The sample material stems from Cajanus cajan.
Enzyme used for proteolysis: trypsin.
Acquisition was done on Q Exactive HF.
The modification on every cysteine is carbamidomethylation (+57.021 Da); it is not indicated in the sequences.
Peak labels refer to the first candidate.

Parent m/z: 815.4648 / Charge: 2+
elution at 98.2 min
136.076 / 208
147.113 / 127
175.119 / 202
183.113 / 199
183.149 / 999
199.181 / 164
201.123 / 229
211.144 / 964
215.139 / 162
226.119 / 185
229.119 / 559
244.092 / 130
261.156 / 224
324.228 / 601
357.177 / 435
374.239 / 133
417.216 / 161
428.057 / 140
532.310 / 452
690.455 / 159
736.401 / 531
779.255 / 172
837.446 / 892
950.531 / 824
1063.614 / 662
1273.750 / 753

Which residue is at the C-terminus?
Lysine, K.

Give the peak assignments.
y1 147.113 | internal PI-CO 183.149 | a2 201.123 | internal PI 211.144 | internal LT 215.139 | internal QP 226.119 | b2 229.119 | internal DQ 244.092 | y2 261.156 | internal PII 324.228 | b3 357.177 | y3 374.239 | y5 532.310 | y7 736.401 | y8 837.446 | y9 950.531 | y10 1063.614 | y12 1273.750

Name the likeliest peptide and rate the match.
1) LDQPIILTGFSALNK	99%

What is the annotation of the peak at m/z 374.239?
m/z: 374.239 | Ion: y3 | Description: the last 3 residues (LNK), charge 1+

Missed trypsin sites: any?
No site was missed.

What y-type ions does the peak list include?
y1, y2, y3, y5, y7, y8, y9, y10 and y12.